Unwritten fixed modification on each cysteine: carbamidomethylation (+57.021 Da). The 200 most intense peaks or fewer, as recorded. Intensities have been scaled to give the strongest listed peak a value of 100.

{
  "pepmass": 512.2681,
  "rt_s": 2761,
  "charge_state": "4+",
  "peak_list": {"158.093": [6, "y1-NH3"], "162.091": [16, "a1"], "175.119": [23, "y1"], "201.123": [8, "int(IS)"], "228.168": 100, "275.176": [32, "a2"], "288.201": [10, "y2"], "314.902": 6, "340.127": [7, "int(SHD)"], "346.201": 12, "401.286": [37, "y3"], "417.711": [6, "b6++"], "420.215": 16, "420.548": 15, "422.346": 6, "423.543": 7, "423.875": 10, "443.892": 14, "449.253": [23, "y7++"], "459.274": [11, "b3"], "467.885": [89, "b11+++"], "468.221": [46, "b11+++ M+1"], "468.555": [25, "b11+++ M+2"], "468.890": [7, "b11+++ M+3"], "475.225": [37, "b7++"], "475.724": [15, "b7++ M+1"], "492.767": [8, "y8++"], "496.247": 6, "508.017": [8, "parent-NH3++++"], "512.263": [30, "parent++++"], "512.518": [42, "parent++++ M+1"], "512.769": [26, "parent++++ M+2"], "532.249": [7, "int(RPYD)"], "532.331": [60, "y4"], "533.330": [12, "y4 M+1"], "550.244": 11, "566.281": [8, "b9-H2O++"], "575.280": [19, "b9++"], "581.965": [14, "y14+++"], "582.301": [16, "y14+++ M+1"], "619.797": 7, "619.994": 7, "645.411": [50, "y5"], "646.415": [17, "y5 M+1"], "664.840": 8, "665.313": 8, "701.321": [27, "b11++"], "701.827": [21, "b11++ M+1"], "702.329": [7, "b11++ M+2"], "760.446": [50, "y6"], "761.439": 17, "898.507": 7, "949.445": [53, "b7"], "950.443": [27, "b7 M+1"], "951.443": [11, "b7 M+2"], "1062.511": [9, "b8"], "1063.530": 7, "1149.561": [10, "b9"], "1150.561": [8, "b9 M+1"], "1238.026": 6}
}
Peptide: [Delta:H(2)C(2)]-YLRPYDDISHDLMLLR (likely)
Measured neutral mass: 2045.043 Da

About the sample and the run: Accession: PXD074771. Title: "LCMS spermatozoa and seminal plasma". The sample was obtained from Equus caballus. Conditions of this sample: material: seminal plasma. Enzyme used for proteolysis: trypsin. Fragmentation was carried out by HCD, with Q Exactive HF as the instrument.